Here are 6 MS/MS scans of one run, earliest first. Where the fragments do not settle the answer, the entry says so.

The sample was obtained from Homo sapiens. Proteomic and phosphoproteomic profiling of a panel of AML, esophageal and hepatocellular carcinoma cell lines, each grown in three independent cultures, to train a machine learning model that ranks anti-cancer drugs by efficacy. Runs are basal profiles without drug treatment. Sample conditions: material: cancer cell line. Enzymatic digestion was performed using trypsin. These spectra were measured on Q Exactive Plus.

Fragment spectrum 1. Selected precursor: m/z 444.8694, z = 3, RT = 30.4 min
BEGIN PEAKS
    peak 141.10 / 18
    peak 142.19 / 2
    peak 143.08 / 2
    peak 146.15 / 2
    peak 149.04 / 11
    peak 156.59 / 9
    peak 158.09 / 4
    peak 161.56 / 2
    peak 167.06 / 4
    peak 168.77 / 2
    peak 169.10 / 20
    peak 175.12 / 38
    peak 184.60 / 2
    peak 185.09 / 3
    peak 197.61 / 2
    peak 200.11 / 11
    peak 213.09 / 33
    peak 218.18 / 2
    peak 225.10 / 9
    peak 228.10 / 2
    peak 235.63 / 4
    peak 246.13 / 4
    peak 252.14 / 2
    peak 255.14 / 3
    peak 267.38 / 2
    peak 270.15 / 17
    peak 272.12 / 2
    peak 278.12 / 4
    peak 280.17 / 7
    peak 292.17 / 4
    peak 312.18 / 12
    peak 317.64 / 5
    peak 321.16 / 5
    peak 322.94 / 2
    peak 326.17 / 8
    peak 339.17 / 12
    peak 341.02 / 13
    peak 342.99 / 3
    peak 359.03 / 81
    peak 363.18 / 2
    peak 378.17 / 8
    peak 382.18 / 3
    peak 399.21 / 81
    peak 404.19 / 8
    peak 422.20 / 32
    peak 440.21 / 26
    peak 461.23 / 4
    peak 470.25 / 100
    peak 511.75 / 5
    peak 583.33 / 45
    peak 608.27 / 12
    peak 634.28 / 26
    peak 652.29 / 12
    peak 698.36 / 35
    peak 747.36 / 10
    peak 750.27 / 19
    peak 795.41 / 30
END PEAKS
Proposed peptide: PATS(+79.97)TPDLASHR, probability 60% or PATST(+79.97)PDLASHR, probability 30% or PAT(+79.97)STPDLASHR, probability 5%
Too few site-determining ions to place the modification firmly.
Fragment assignments (top candidate):
BEGIN PEAKS
    peak 141.10 / 18 (a2)
    peak 142.19 / 2 (?)
    peak 143.08 / 2 (?)
    peak 146.15 / 2 (?)
    peak 149.04 / 11 (?)
    peak 156.59 / 9 (y2^2+)
    peak 158.09 / 4 (y1-NH3)
    peak 161.56 / 2 (?)
    peak 167.06 / 4 (?)
    peak 168.77 / 2 (?)
    peak 169.10 / 20 (b2)
    peak 175.12 / 38 (y1)
    peak 184.60 / 2 (?)
    peak 185.09 / 3 (int(PD-CO))
    peak 197.61 / 2 (?)
    peak 200.11 / 11 (y3^2+)
    peak 213.09 / 33 (int(PD))
    peak 218.18 / 2 (?)
    peak 225.10 / 9 (int(SH))
    peak 228.10 / 2 (?)
    peak 235.63 / 4 (y4^2+)
    peak 246.13 / 4 (?)
    peak 252.14 / 2 (?)
    peak 255.14 / 3 (?)
    peak 267.38 / 2 (?)
    peak 270.15 / 17 (b3)
    peak 272.12 / 2 (?)
    peak 278.12 / 4 (?)
    peak 280.17 / 7 (?)
    peak 292.17 / 4 (y5^2+)
    peak 312.18 / 12 (y2)
    peak 317.64 / 5 (?)
    peak 321.16 / 5 (?)
    peak 322.94 / 2 (?)
    peak 326.17 / 8 (int(PDL))
    peak 339.17 / 12 (b4-H3PO4)
    peak 341.02 / 13 (?)
    peak 342.99 / 3 (?)
    peak 359.03 / 81 (?)
    peak 363.18 / 2 (?)
    peak 378.17 / 8 (?)
    peak 382.18 / 3 (y3-NH3)
    peak 399.21 / 81 (y3)
    peak 404.19 / 8 (?)
    peak 422.20 / 32 (?)
    peak 440.21 / 26 (b5-H3PO4)
    peak 461.23 / 4 (?)
    peak 470.25 / 100 (y4)
    peak 511.75 / 5 (?)
    peak 583.33 / 45 (y5)
    peak 608.27 / 12 (?)
    peak 634.28 / 26 (?)
    peak 652.29 / 12 (b7-H3PO4)
    peak 698.36 / 35 (y6)
    peak 747.36 / 10 (?)
    peak 750.27 / 19 (b7)
    peak 795.41 / 30 (y7)
END PEAKS

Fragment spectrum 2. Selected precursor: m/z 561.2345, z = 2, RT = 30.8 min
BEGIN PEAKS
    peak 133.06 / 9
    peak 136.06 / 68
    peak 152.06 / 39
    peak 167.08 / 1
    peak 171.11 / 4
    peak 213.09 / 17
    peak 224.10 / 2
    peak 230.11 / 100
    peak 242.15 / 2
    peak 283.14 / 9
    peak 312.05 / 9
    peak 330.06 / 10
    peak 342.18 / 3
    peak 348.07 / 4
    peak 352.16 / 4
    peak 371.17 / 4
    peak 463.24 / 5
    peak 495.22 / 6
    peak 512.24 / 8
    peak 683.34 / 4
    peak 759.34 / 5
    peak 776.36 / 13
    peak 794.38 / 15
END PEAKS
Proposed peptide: LGASNS(+79.97)PGQPN, probability 75% or LGAS(+79.97)NSPGQPN, probability 20%
Too few site-determining ions to place the modification firmly.
Fragment assignments (top candidate):
BEGIN PEAKS
    peak 133.06 / 9 (y1)
    peak 136.06 / 68 (?)
    peak 152.06 / 39 (?)
    peak 167.08 / 1 (?)
    peak 171.11 / 4 (b2)
    peak 213.09 / 17 (y2-NH3)
    peak 224.10 / 2 (?)
    peak 230.11 / 100 (y2)
    peak 242.15 / 2 (b3)
    peak 283.14 / 9 (int(PGQ))
    peak 312.05 / 9 (?)
    peak 330.06 / 10 (?)
    peak 342.18 / 3 (?)
    peak 348.07 / 4 (?)
    peak 352.16 / 4 (?)
    peak 371.17 / 4 (?)
    peak 463.24 / 5 (?)
    peak 495.22 / 6 (y5-NH3)
    peak 512.24 / 8 (y5)
    peak 683.34 / 4 (?)
    peak 759.34 / 5 (?)
    peak 776.36 / 13 (?)
    peak 794.38 / 15 (b9-H3PO4)
END PEAKS

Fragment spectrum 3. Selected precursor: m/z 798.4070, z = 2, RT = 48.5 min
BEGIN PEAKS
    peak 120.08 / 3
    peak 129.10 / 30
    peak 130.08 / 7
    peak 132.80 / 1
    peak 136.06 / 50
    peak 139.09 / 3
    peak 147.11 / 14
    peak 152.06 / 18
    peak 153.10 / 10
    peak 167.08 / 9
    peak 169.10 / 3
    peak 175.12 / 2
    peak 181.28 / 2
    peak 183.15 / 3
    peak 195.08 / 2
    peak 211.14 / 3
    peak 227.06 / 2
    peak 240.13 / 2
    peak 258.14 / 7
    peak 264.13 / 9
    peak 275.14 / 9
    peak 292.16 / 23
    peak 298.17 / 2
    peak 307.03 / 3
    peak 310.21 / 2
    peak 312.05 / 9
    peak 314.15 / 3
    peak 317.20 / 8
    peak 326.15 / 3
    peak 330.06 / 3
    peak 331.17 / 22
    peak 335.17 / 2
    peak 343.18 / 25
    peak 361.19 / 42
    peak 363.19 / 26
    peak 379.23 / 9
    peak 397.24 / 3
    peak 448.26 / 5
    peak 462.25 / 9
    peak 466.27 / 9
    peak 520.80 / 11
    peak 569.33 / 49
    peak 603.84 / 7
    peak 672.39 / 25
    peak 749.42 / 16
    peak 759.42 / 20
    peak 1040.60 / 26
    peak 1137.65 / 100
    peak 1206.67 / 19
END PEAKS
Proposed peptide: KYS(+79.97)PPAISPLVSEK, probability 99%
Mods: phosphorylation on S3
Formula: C70H115N16O24P
Residues whose order the peaks leave open: K1-Y2, P5-I7, P9-L10, S12-E13
Fragment assignments:
BEGIN PEAKS
    peak 120.08 / 3 (?)
    peak 129.10 / 30 (y1-H2O)
    peak 130.08 / 7 (y1-NH3)
    peak 132.80 / 1 (?)
    peak 136.06 / 50 (?)
    peak 139.09 / 3 (?)
    peak 147.11 / 14 (y1)
    peak 152.06 / 18 (?)
    peak 153.10 / 10 (?)
    peak 167.08 / 9 (?)
    peak 169.10 / 3 (int(PA))
    peak 175.12 / 2 (?)
    peak 181.28 / 2 (?)
    peak 183.15 / 3 (int(PL-CO))
    peak 195.08 / 2 (?)
    peak 211.14 / 3 (int(PL))
    peak 227.06 / 2 (?)
    peak 240.13 / 2 (?)
    peak 258.14 / 7 (y2-H2O)
    peak 264.13 / 9 (?)
    peak 275.14 / 9 (b2-NH3)
    peak 292.16 / 23 (b2)
    peak 298.17 / 2 (int(ISP))
    peak 307.03 / 3 (?)
    peak 310.21 / 2 (int(PLV))
    peak 312.05 / 9 (?)
    peak 314.15 / 3 (?)
    peak 317.20 / 8 (?)
    peak 326.15 / 3 (?)
    peak 330.06 / 3 (?)
    peak 331.17 / 22 (?)
    peak 335.17 / 2 (?)
    peak 343.18 / 25 (?)
    peak 361.19 / 42 (b3-H3PO4)
    peak 363.19 / 26 (y3)
    peak 379.23 / 9 (int(PPAI))
    peak 397.24 / 3 (int(SPLV))
    peak 448.26 / 5 (?)
    peak 462.25 / 9 (y4)
    peak 466.27 / 9 (int(PPAIS))
    peak 520.80 / 11 (y10^2+)
    peak 569.33 / 49 (y11^2+)
    peak 603.84 / 7 (y12-H3PO4^2+)
    peak 672.39 / 25 (y6)
    peak 749.42 / 16 (parent-H3PO4^2+)
    peak 759.42 / 20 (y7)
    peak 1040.60 / 26 (y10)
    peak 1137.65 / 100 (y11)
    peak 1206.67 / 19 (y12-H3PO4)
END PEAKS

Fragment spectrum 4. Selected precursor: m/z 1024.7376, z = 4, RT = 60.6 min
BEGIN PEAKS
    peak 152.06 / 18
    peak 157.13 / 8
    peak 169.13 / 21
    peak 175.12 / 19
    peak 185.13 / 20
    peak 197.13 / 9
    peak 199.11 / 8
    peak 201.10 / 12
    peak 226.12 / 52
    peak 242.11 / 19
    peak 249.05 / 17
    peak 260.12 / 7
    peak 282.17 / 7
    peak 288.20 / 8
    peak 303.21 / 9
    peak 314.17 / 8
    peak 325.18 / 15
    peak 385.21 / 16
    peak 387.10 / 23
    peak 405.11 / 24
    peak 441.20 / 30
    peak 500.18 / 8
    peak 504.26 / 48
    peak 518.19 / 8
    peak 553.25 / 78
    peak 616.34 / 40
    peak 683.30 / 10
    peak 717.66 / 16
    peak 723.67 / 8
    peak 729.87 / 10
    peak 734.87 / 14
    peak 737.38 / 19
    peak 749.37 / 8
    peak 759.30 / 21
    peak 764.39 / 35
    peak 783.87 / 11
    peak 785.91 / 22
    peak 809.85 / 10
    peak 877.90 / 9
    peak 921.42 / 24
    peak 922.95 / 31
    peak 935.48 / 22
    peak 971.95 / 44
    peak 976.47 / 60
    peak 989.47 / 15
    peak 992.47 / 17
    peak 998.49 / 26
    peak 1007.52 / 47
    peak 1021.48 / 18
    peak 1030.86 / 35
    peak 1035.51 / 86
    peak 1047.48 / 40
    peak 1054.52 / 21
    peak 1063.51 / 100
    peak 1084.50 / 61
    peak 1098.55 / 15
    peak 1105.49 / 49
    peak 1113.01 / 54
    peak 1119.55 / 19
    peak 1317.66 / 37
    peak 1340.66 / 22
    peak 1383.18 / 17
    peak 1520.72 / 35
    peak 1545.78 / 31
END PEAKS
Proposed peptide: LAEAPSPAPTPSPTPVEDLGPQTSTSPGRLS(+79.97)PDFAEELR selected as M+1, probability 50% or LAEAPSPAPTPSPTPVEDLGPQTSTS(+79.97)PGRLSPDFAEELR selected as M+1, probability 30% or LAEAPSPAPTPSPTPVEDLGPQTST(+79.97)SPGRLSPDFAEELR selected as M+1, probability 10% or anything else, probability 10%
Too few site-determining ions to place the modification firmly.
Fragment assignments (top candidate):
BEGIN PEAKS
    peak 152.06 / 18 (?)
    peak 157.13 / 8 (a2)
    peak 169.13 / 21 (?)
    peak 175.12 / 19 (y1)
    peak 185.13 / 20 (b2)
    peak 197.13 / 9 (?)
    peak 199.11 / 8 (?)
    peak 201.10 / 12 (?)
    peak 226.12 / 52 (?)
    peak 242.11 / 19 (int(SPG))
    peak 249.05 / 17 (?)
    peak 260.12 / 7 (?)
    peak 282.17 / 7 (?)
    peak 288.20 / 8 (y2)
    peak 303.21 / 9 (?)
    peak 314.17 / 8 (b3)
    peak 325.18 / 15 (?)
    peak 385.21 / 16 (b4)
    peak 387.10 / 23 (?)
    peak 405.11 / 24 (?)
    peak 441.20 / 30 (int(PVED))
    peak 500.18 / 8 (?)
    peak 504.26 / 48 (?)
    peak 518.19 / 8 (?)
    peak 553.25 / 78 (?)
    peak 616.34 / 40 (?)
    peak 683.30 / 10 (?)
    peak 717.66 / 16 (?)
    peak 723.67 / 8 (?)
    peak 729.87 / 10 (?)
    peak 734.87 / 14 (y13-H3PO4^2+)
    peak 737.38 / 19 (b8)
    peak 749.37 / 8 (?)
    peak 759.30 / 21 (?)
    peak 764.39 / 35 (y6)
    peak 783.87 / 11 (y13^2+)
    peak 785.91 / 22 (?)
    peak 809.85 / 10 (?)
    peak 877.90 / 9 (y15^2+)
    peak 921.42 / 24 (y16^2+)
    peak 922.95 / 31 (y17-H3PO4^2+)
    peak 935.48 / 22 (b10)
    peak 971.95 / 44 (y17^2+)
    peak 976.47 / 60 (y8)
    peak 989.47 / 15 (?)
    peak 992.47 / 17 (?)
    peak 998.49 / 26 (?)
    peak 1007.52 / 47 (?)
    peak 1021.48 / 18 (?)
    peak 1030.86 / 35 (?)
    peak 1035.51 / 86 (y19-H3PO4^2+)
    peak 1047.48 / 40 (?)
    peak 1054.52 / 21 (?)
    peak 1063.51 / 100 (?)
    peak 1084.50 / 61 (y19^2+)
    peak 1098.55 / 15 (?)
    peak 1105.49 / 49 (?)
    peak 1113.01 / 54 (y20^2+)
    peak 1119.55 / 19 (b12)
    peak 1317.66 / 37 (b14)
    peak 1340.66 / 22 (y25-H3PO4^2+)
    peak 1383.18 / 17 (?)
    peak 1520.72 / 35 (?)
    peak 1545.78 / 31 (?)
END PEAKS

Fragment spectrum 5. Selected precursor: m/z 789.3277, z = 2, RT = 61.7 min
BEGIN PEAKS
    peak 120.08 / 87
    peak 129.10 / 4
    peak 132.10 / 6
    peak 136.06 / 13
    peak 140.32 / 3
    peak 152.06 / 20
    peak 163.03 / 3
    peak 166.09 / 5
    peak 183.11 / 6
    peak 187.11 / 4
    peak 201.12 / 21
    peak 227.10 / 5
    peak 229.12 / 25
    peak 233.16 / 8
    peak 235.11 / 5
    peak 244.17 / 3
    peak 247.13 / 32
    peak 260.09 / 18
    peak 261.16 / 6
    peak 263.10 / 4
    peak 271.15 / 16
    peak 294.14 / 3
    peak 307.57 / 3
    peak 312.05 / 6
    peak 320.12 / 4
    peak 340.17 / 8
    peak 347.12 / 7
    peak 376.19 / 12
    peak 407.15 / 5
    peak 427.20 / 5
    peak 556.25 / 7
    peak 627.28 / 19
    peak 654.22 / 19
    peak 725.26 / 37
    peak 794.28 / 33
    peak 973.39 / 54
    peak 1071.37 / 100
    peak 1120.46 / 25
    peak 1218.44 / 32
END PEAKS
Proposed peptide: RNS(+79.97)SEASSGDFLDL, probability 60% or RNSS(+79.97)EASSGDFLDL, probability 35%
Too few site-determining ions to place the modification firmly.
Fragment assignments (top candidate):
BEGIN PEAKS
    peak 120.08 / 87 (immonium F)
    peak 129.10 / 4 (?)
    peak 132.10 / 6 (y1)
    peak 136.06 / 13 (?)
    peak 140.32 / 3 (?)
    peak 152.06 / 20 (?)
    peak 163.03 / 3 (?)
    peak 166.09 / 5 (?)
    peak 183.11 / 6 (?)
    peak 187.11 / 4 (?)
    peak 201.12 / 21 (?)
    peak 227.10 / 5 (?)
    peak 229.12 / 25 (y2-H2O)
    peak 233.16 / 8 (int(FL-CO))
    peak 235.11 / 5 (int(DF-CO))
    peak 244.17 / 3 (?)
    peak 247.13 / 32 (y2)
    peak 260.09 / 18 (int(SGD))
    peak 261.16 / 6 (int(FL))
    peak 263.10 / 4 (int(DF))
    peak 271.15 / 16 (b2)
    peak 294.14 / 3 (?)
    peak 307.57 / 3 (?)
    peak 312.05 / 6 (?)
    peak 320.12 / 4 (int(GDF))
    peak 340.17 / 8 (b3-H3PO4)
    peak 347.12 / 7 (int(SSGD))
    peak 376.19 / 12 (int(DFL))
    peak 407.15 / 5 (int(SGDF))
    peak 427.20 / 5 (b4-H3PO4)
    peak 556.25 / 7 (b5-H3PO4)
    peak 627.28 / 19 (b6-H3PO4)
    peak 654.22 / 19 (b5)
    peak 725.26 / 37 (b6)
    peak 794.28 / 33 (b7-H2O)
    peak 973.39 / 54 (b10-H3PO4)
    peak 1071.37 / 100 (b10)
    peak 1120.46 / 25 (b11-H3PO4)
    peak 1218.44 / 32 (b11)
END PEAKS

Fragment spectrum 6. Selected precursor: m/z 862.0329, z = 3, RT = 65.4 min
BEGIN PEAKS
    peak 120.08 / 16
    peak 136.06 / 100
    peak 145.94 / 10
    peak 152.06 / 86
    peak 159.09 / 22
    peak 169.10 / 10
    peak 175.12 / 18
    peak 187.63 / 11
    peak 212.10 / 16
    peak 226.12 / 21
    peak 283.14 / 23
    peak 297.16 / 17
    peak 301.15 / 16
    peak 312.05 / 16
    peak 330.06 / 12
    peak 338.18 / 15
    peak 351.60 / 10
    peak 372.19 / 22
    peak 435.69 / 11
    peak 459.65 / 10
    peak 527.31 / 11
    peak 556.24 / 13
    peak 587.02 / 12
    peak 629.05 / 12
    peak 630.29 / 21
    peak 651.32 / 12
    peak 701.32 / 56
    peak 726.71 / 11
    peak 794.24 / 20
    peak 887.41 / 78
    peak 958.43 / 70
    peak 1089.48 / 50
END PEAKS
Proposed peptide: AASAAPQASS(+79.97)PPDYTMAWAEYYR, probability 60% or AASAAPQAS(+79.97)SPPDYTMAWAEYYR, probability 15% or AASAAPQASSPPDY(+79.97)TMAWAEYYR, probability 5% or AASAAPQASSPPDYT(+79.97)MAWAEYYR, probability 5%
Too few site-determining ions to place the modification firmly.
Fragment assignments (top candidate):
BEGIN PEAKS
    peak 120.08 / 16 (?)
    peak 136.06 / 100 (?)
    peak 145.94 / 10 (?)
    peak 152.06 / 86 (?)
    peak 159.09 / 22 (immonium W)
    peak 169.10 / 10 (int(AP))
    peak 175.12 / 18 (y1)
    peak 187.63 / 11 (?)
    peak 212.10 / 16 (b3-H2O)
    peak 226.12 / 21 (int(PQ))
    peak 283.14 / 23 (b4-H2O)
    peak 297.16 / 17 (int(APQ))
    peak 301.15 / 16 (b4)
    peak 312.05 / 16 (?)
    peak 330.06 / 12 (?)
    peak 338.18 / 15 (y2)
    peak 351.60 / 10 (?)
    peak 372.19 / 22 (b5)
    peak 435.69 / 11 (y6-NH3^2+)
    peak 459.65 / 10 (?)
    peak 527.31 / 11 (?)
    peak 556.24 / 13 (?)
    peak 587.02 / 12 (?)
    peak 629.05 / 12 (?)
    peak 630.29 / 21 (y4)
    peak 651.32 / 12 (?)
    peak 701.32 / 56 (y5)
    peak 726.71 / 11 (?)
    peak 794.24 / 20 (?)
    peak 887.41 / 78 (y6)
    peak 958.43 / 70 (y7)
    peak 1089.48 / 50 (y8)
END PEAKS